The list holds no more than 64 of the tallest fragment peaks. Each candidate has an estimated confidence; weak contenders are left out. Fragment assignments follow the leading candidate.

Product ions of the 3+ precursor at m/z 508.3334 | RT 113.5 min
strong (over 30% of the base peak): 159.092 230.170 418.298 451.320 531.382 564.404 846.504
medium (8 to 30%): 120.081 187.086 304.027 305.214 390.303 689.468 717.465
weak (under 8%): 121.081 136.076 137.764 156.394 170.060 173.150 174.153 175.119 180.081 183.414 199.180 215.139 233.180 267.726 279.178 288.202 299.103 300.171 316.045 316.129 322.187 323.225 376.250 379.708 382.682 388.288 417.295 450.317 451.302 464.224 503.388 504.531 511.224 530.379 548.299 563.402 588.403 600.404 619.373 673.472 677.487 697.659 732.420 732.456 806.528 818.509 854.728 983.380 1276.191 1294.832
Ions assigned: y1 +K(tmtpro) at 451.320; y2 +I at 564.404; y3 +L at 677.487; y4 +E at 806.528; b1 +(tmtpro)-I at 418.298; b2 +I at 531.382; b3 +W at 717.465; b4 +E at 846.504; a1 at 390.303; a2 at 503.388; a3 at 689.468; a4 at 818.509; internal IW at 300.171; internal WE at 316.129; imm W at 159.092; tag ion at 305.214
ID: (tmtpro)-IIWELIK(tmtpro) [50%]; else (tmtpro)-LIWEILK(tmtpro) [50%]
Precursor neutral mass: 1521.978 Da

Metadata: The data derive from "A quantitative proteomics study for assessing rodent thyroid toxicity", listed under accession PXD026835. Sample: Rattus norvegicus. Conditions of this sample: strain: Wistar (RjHan:WI), male; material: liver; fraction: 1. Protein digestion was performed with trypsin. MS instrument: Q Exactive HF | fragmentation: HCD.